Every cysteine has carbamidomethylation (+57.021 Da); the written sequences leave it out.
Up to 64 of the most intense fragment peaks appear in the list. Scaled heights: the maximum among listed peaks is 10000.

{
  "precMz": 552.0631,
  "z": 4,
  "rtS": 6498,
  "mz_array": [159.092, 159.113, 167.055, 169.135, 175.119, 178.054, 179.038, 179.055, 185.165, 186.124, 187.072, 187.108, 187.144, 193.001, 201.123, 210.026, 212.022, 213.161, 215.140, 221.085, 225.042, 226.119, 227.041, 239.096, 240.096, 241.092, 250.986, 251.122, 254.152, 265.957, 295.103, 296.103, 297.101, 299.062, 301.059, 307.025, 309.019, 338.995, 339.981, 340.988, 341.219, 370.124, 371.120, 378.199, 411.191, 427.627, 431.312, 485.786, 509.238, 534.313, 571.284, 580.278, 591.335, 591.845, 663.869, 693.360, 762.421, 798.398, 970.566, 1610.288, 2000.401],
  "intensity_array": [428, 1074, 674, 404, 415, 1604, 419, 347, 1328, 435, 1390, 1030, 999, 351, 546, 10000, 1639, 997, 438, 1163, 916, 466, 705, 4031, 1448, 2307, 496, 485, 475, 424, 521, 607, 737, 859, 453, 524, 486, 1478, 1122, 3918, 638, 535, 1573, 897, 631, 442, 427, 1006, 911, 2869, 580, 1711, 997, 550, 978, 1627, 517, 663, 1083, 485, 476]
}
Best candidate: VLQNDIDLLNPPAELEKRK
Match confidence: 0.90
Mods: none
Theoretical neutral mass: 2204.2165 Da
Matched intensity: 15%
Neutral mass: 2204.223 Da
Stretches of unproven order: V1-L2, N4-D7, P12-E16, K17-K19
Peaks accounted for:
| m/z | ion |
|---|---|
| 431.312 | y3 |
| 970.566 | y8 |
| 485.786 | y8 2+ |
| 534.313 | y9 2+ |
| 591.335 | y10 2+ |
| 213.161 | b2 |
| 341.219 | b3 |
| 798.398 | b7 |
| 185.165 | a2 |

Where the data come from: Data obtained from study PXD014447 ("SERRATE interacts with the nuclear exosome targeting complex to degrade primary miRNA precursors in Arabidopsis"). Sample: Arabidopsis thaliana. Flowers ground in liquid nitrogen, lysed, anti-GFP or anti-FLAG magnetic microbead IP (μMACS), elution, trypsin digestion; nanoLC-MS/MS on EASY-nanoLC-1000 with Q Exactive Plus; Mascot/Proline, spectral counting. Protease for the digest: trypsin.